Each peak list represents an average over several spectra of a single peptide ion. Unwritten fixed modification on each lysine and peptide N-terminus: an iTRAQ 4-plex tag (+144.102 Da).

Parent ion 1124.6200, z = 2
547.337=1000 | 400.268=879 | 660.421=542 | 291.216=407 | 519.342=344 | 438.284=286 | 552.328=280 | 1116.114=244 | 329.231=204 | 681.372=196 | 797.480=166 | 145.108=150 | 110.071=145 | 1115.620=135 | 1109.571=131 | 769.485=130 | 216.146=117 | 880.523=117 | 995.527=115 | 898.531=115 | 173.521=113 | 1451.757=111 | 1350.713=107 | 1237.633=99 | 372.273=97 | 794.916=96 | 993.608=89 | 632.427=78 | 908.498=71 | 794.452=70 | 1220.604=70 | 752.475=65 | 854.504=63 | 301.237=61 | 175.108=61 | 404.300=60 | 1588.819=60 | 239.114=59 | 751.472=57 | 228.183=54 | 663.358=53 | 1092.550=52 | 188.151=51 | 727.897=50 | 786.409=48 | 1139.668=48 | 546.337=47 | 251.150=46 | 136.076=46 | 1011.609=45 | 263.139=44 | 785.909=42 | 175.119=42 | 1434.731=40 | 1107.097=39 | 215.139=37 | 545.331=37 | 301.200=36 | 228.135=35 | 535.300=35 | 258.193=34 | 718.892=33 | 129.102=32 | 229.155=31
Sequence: ALAFLHTLQNSNIENFK (high)
Modifications: only the fixed ones
Chemical formula: C97[13C]6H162N26[15N]2O28
Calculated mass: 2247.2255 Da
Matched intensity: 90%
Residues whose order the peaks leave open: none
Assignments:
| m/z | ion |
|---|---|
| 110.07 | H immonium |
| 145.11 | cleaved tag |
| 188.15 | a1 |
| 215.14 | int. TL |
| 216.15 | b1 |
| 228.14 | int. NI |
| 239.11 | int. HT |
| 251.15 | int. LH |
| 291.22 | y1 |
| 301.24 | a2 |
| 329.23 | b2 |
| 372.27 | a3 |
| 400.27 | b3 |
| 438.28 | y2 |
| 519.34 | a4 |
| 535.30 | y3-17 |
| 547.34 | b4 |
| 552.33 | y3 |
| 632.43 | a5 |
| 660.42 | b5 |
| 663.36 | y4-18 |
| 681.37 | y4 |
| 718.89 | b12-18^2 |
| 727.90 | b12^2 |
| 769.49 | a6 |
| 785.91 | y12-18^2 |
| 786.41 | y12-17^2 |
| 794.45 | y5 |
| 794.92 | y12^2 |
| 797.48 | b6 |
| 880.52 | b7-18 |
| 898.53 | b7 |
| 908.50 | y6 |
| 993.61 | b8-18 |
| 995.53 | y7 |
| 1011.61 | b8 |
| 1092.55 | y8-17 |
| 1109.57 | y8 |
| 1115.62 | p-18^2 |
| 1116.11 | p-17^2 |
| 1139.67 | b9 |
| 1220.60 | y9-17 |
| 1237.63 | y9 |
| 1350.71 | y10 |
| 1434.73 | y11-17 |
| 1451.76 | y11 |
| 1588.82 | y12 |

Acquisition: Species: Plasmodium falciparum. The spectra were recorded with HCD fragmentation.